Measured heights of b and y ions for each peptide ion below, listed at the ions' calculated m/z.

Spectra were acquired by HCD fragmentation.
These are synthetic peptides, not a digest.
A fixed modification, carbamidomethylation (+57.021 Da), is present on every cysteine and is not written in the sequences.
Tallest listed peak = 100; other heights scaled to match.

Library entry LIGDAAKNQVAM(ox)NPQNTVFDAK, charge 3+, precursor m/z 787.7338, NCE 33
480.2453:100.0 y4
227.1754:91.6 b2
147.1128:70.8 y1
218.1499:68.5 y2
794.4043:64.9 y7
579.3137:36.4 y5
680.3614:36.3 y6
333.1768:33.1 y3
1010.5629:23.7 b10
470.2609:21.3 b5
911.4945:18.1 b9
541.2980:17.2 b6
541.3036:17.2 b11²⁺
505.7851:13.4 b10²⁺
1081.6000:12.9 b11

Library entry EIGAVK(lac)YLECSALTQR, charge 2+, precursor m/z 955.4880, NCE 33
175.1190:100.0 y1
371.1925:32.5 b4
243.1339:22.1 b2
300.1554:15.0 b3
404.2252:15.0 y3
303.1775:9.1 y2
517.3093:7.6 y4

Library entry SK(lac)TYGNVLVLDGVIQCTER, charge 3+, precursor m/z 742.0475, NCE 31
822.3992:100.0 b7
175.1190:94.4 y1
723.3308:54.5 b6
411.7032:44.9 b7²⁺
468.2453:43.3 b8²⁺
389.2031:38.4 b3
935.4833:27.5 b8
517.7795:26.9 b9²⁺
405.2092:26.2 y3
288.1554:20.2 b2
1034.5516:19.4 b9
962.4724:18.2 y8
304.1616:17.3 y2
806.3825:10.1 y6
660.3457:10.0 b12²⁺
609.2878:9.3 b5
574.3215:7.1 b10²⁺
305.1476:4.6 b5²⁺
481.7398:3.9 y8²⁺
918.4697:3.6 y16²⁺
766.4219:3.3 b14²⁺
1262.6627:2.1 b11
1319.6842:1.8 b12
1531.8367:1.6 b14
1418.7526:1.4 b13
552.2664:1.1 b4

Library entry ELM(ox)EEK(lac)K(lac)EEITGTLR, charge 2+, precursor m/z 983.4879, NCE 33
1118.6052:100.0 y9
918.4891:99.4 y8
547.3198:73.9 y5
1318.7213:71.7 y10
789.4465:63.0 y7
660.4039:43.5 y6
446.2722:36.3 y4
1447.7639:36.1 y11
175.1190:33.4 y1
1576.8064:29.8 y12
390.1693:16.0 b3
288.2030:15.3 y2
389.2507:9.7 y3
243.1339:9.2 b2
519.2119:7.2 b4

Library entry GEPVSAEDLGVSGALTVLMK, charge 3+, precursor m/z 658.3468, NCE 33
919.5281:100.0 y9
832.4961:62.0 y8
591.3535:36.2 y5
704.4375:35.6 y6
391.2374:25.6 y3
1075.6180:22.5 y11
775.4746:19.9 y7
187.0713:19.1 b2
278.1533:18.8 y2
490.3058:17.5 y4
955.4367:15.5 b10
147.1128:14.8 y1
284.1241:10.4 b3
1018.5966:8.5 y10
470.2245:5.9 b5
383.1925:5.4 b4
785.3312:5.3 b8
1054.5051:3.9 b11
541.2617:3.7 b6
1303.7290:3.3 y13
352.7224:3.3 y6²⁺
898.4153:3.1 b9
1188.7020:2.3 y12
1432.7716:1.9 y14
670.3043:1.7 b7
893.9846:1.4 y18²⁺

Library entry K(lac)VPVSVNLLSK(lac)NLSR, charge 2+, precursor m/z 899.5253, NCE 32
1498.8588:100.0 y13
1302.7375:47.8 y11
776.4261:44.6 y6
300.1918:42.8 b2
889.5101:41.1 y7
749.9330:36.1 y13²⁺
1116.6372:33.1 y9
175.1190:27.5 y1
375.2350:19.6 y3
262.1510:13.3 y2
1002.5942:12.4 y8
1215.7056:12.3 y10
1401.8060:7.5 y12
489.2780:6.5 y4
689.3940:5.9 y5
583.3450:4.6 b5
496.3130:3.8 b4
397.2445:3.3 b3
796.4564:2.8 b7
682.4134:1.8 b6
655.3900:0.6 b11²⁺
1623.9316:0.4 b14
812.4694:0.3 b14²⁺

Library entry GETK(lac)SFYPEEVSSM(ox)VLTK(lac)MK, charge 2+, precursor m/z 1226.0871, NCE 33
1112.5690:100.0 y9
1566.7754:70.5 y13
579.3171:21.9 y4
692.4011:18.0 y5
478.2694:13.7 y3
1211.6375:12.6 y10
187.0713:11.1 b2
1729.8387:10.9 y14
1025.5370:9.9 y8
147.1128:9.7 y1
791.4695:8.6 y6
278.1533:8.4 y2
938.5049:7.7 y7
488.2351:6.2 b4
885.3989:5.6 b7
575.2672:5.6 b5
865.4230:5.2 y14²⁺
288.1190:4.9 b3

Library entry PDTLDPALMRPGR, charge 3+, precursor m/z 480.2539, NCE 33
449.2580:100.0 y8²⁺
563.3135:11.0 y10²⁺
506.7715:7.1 y9²⁺
329.1932:3.5 y3
613.8373:3.0 y11²⁺
175.1190:2.8 y1
897.5087:2.2 y8
671.3508:1.3 y12²⁺
616.3348:1.2 y5
400.7316:1.1 y7²⁺
729.4188:1.0 y6
800.4559:1.0 y7
365.2130:0.8 y6²⁺
213.0870:0.6 b2
485.2943:0.5 y4
1012.5356:0.4 y9
308.6710:0.2 y5²⁺

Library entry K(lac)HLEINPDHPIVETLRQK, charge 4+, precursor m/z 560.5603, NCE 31
147.1128:100.0 y1
542.3297:94.5 y9²⁺
532.2790:54.7 b13³⁺
580.3090:50.9 b4
338.1823:50.4 b2
830.4625:40.6 y14²⁺
516.2827:39.4 y13³⁺
716.8990:29.7 y12²⁺
693.3930:22.8 b5
302.1678:22.4 b7³⁺
807.4359:22.4 b6
451.2664:21.4 b3
489.2648:19.8 b12³⁺
774.4468:17.0 y6
1019.5156:16.0 b8
773.9205:14.7 y13²⁺
733.3936:14.6 b12²⁺
407.5752:13.3 y10³⁺
1083.6521:13.2 y9
544.3566:12.4 y4
578.7909:12.0 b9²⁺
610.8591:12.0 y10²⁺
478.2684:9.8 y12³⁺
683.8593:8.9 b11²⁺
848.4387:8.3 b14²⁺
873.5153:8.0 y7
634.6863:7.8 y16³⁺
668.3726:7.1 y11²⁺
386.1964:6.8 b9³⁺
797.9149:6.4 b13²⁺
275.1714:6.2 y2
680.3726:5.9 y17³⁺
290.6581:5.8 b4²⁺
437.2613:5.0 y7²⁺
894.9838:4.9 y15²⁺
951.5258:4.4 y16²⁺
404.2216:3.8 b6²⁺
272.6819:2.9 y4²⁺
361.8889:2.1 y9³⁺
347.2001:2.0 b5²⁺
1156.5746:1.2 b9
493.8033:0.7 y8²⁺
445.9175:0.6 y11³⁺
986.5993:0.6 y8